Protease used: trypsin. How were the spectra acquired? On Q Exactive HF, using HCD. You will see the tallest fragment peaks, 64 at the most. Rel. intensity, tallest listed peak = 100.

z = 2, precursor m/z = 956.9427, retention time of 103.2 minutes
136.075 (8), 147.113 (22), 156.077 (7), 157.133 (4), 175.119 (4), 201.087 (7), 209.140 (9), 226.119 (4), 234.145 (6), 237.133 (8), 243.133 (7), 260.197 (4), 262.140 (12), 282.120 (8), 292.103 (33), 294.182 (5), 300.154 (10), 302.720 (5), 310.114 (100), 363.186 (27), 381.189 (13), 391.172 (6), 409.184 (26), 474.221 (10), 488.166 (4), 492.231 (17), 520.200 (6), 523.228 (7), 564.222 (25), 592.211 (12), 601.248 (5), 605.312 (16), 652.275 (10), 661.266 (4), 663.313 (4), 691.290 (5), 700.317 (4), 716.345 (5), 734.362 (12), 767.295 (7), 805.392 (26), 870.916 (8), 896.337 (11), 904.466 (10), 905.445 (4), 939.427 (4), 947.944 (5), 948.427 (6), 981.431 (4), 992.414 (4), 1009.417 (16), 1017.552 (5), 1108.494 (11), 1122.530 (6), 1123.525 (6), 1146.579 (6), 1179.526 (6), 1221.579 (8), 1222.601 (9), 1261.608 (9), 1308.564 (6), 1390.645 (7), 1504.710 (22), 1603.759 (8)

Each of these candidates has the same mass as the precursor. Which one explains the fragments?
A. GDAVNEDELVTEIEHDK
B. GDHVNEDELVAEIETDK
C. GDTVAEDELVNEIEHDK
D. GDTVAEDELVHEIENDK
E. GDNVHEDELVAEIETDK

B: GDHVNEDELVAEIETDK. Per candidate, the matched b and y ions number 3 for A, 25 for B, 3 for C, 3 for D and 21 for E.

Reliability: 99%
Identified fragments:
* 147.113 = y1
* 262.140 = y2
* 363.186 = y3
* 492.231 = y4
* 605.312 = y5
* 734.362 = y6
* 805.392 = y7
* 904.466 = y8
* 1017.552 = y9
* 1146.579 = y10
* 1261.608 = y11
* 1390.645 = y12
* 1504.710 = y13
* 1603.759 = y14
* 870.916 = y15^2
* 310.114 = b3
* 409.184 = b4
* 523.228 = b5
* 652.275 = b6
* 767.295 = b7
* 896.337 = b8
* 1009.417 = b9
* 1108.494 = b10
* 1179.526 = b11
* 1308.564 = b12
* 474.221 = y4-H2O
* 716.345 = y6-H2O
* 292.103 = b3-H2O
* 391.172 = b4-H2O
* 992.414 = b9-NH3
* 282.120 = a3
* 381.189 = a4
* 981.431 = a9
* 947.944 = precursor-H2O^2
* 948.427 = precursor-NH3^2
* 201.087 = int(AE)
* 209.140 = int(HV-CO)
* 237.133 = int(HV)
* 243.133 = int(EL)
* 300.154 = int(VAE)
* 488.166 = int(NEDE)